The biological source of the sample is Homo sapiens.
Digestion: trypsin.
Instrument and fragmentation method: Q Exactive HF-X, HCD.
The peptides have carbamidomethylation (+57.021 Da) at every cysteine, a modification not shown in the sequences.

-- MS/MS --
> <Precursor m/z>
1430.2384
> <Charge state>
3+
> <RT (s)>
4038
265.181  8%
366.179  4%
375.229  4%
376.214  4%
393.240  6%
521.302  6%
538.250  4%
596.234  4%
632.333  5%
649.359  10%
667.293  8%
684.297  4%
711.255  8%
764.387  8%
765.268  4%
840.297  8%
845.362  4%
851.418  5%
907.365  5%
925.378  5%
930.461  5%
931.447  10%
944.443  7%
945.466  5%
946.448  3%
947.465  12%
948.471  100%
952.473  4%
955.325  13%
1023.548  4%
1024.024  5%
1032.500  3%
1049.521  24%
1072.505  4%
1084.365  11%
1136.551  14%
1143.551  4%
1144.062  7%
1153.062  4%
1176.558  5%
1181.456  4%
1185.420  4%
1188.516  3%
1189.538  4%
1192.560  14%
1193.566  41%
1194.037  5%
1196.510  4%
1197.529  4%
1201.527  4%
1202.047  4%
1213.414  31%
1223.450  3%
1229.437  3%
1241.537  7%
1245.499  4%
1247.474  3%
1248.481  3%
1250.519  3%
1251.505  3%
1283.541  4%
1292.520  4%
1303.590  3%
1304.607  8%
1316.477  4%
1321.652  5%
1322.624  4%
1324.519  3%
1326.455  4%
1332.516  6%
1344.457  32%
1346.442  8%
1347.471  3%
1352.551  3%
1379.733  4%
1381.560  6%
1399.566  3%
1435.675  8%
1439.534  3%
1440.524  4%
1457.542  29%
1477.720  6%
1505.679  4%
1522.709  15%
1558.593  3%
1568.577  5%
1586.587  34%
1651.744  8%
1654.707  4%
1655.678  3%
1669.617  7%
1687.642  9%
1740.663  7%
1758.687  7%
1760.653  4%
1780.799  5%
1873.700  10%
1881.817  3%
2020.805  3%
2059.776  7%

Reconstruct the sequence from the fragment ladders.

The precursor has m/z 1430.2384 and charge 3+, which gives a neutral mass of 4287.693 Da.

Reading the y ions from the C-terminus, with water plus a proton (19.018) as the start:
y 265.181: +246.163 = a gap, left open
y 393.240: +128.059 = Q
y 521.302: +128.062 = Q
y 649.359: +128.057 = Q
y 764.387: +115.028 = D
y 851.418: +87.031 = S
y 948.471: +97.053 = P
y 1049.521: +101.050 = T
y 1136.551: +87.030 = S
y 1193.566: +57.015 = G
y 1435.675: +242.109 = a mass that would fit E + L/I, or N + Q
y 1522.709: +87.034 = S
y 1651.744: +129.035 = E
y 1780.799: +129.055 = E
Intact peptide (MH+) less the final y ion: 2507.90 = a gap, left open

With a proton (1.007) as the starting point, the b ladder from the N-terminus reads:
b 366.179: +365.172 = a gap, left open
b 596.234: +230.055 = tentatively D + D
b 711.255: +115.021 = D
b 840.297: +129.042 = E
b 955.325: +115.028 = D
b 1084.365: +129.040 = E
b 1213.414: +129.049 = E
b 1344.457: +131.043 = M
b 1457.542: +113.085 = L/I
b 1586.587: +129.045 = E
b 1687.642: +101.055 = T
b 1758.687: +71.045 = A
b 1873.700: +115.013 = D
b 2059.776: +186.076 = a mass that would fit W, or A + D, or E + G

Between the cleavages of b 2059.776 and y 1780.799, by the precursor mass: 449.13 = a gap, left open

Sequence with mass gaps: <gap 365.172><gap 230.055>DEDEEMLETAD<gap 186.076><gap 449.13>EES<gap 242.109>GSTPSDQQQ<gap 246.163>. Mass does not tell L from I, so L stands for either.

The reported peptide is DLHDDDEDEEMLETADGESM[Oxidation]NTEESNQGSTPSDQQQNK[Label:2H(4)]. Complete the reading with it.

Gap 365.172 -> DLH (365.170)
Gap 230.055 -> DD (230.054)
Gap 186.076 -> GE (186.064)
Gap 449.13 -> SM[Oxidation]NT (449.158)
Gap 242.109 -> NQ (242.102)
Gap 246.163 -> NK[Label:2H(4)] (246.163)
Calculated mass 4287.687 Da; observed 4287.693 Da.

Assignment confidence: firm, 99%
Peak assignments:
y8: 948.471
y11: 1193.566
b13: 1586.587
b11: 1344.457
b10: 1213.414
b12: 1457.542
y9: 1049.521
y14: 1522.709
y10: 1136.551
b8: 955.325
b9: 1084.365
b16: 1873.700
y8-NH3: 931.447
y5: 649.359
b14: 1687.642
y13: 1435.675
y2: 265.181
y15: 1651.744
b7: 840.297
b6: 711.255
y6: 764.387
y12-NH3: 1304.607
b14-H2O: 1669.617
b15-H2O: 1740.663
b15: 1758.687
b18: 2059.776
y3: 393.240
y4: 521.302
y16: 1780.799
y7: 851.418
b13-H2O: 1568.577
y11-NH3: 1176.558
y8-H2O: 930.461
y5-NH3: 632.333
a10: 1185.420
b5: 596.234
y3-NH3: 376.214
PSDQQQ internal: 684.297
y3-H2O: 375.229
b11-H2O: 1326.455
y14-NH3: 1505.679
b3: 366.179
b12-H2O: 1439.534
a13: 1558.593
y9-NH3: 1032.500